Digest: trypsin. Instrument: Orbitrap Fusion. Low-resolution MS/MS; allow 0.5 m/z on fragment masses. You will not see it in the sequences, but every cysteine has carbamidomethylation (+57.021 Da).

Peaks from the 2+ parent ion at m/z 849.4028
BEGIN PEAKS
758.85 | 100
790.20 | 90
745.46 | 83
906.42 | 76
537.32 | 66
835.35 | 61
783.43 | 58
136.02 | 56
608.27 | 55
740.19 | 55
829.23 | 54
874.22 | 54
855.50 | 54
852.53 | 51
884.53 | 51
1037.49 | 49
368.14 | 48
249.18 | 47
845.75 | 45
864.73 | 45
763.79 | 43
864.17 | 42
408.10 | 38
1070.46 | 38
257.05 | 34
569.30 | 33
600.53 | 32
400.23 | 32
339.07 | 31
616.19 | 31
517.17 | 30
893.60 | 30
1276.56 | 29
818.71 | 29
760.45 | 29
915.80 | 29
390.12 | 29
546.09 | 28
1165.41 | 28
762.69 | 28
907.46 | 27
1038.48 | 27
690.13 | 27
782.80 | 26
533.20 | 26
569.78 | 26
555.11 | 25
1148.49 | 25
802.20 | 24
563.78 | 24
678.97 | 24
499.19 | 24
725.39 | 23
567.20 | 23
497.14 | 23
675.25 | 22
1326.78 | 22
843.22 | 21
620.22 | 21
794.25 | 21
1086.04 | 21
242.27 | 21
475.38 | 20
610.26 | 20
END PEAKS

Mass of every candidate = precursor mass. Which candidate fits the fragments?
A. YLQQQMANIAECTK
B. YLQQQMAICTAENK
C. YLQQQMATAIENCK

Candidate A.

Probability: 99%
Peaks accounted for: a2 = 249.18, y3-H2O = 390.12, y3 = 408.10, b4 = 533.20, y4 = 537.32, y5 = 608.27, y7 = 835.35, y8 = 906.42, y8 iso1 = 907.46, y9 = 1037.49, y9 iso1 = 1038.48, y10-NH3 = 1148.49, y10 = 1165.41, y11-NH3 = 1276.56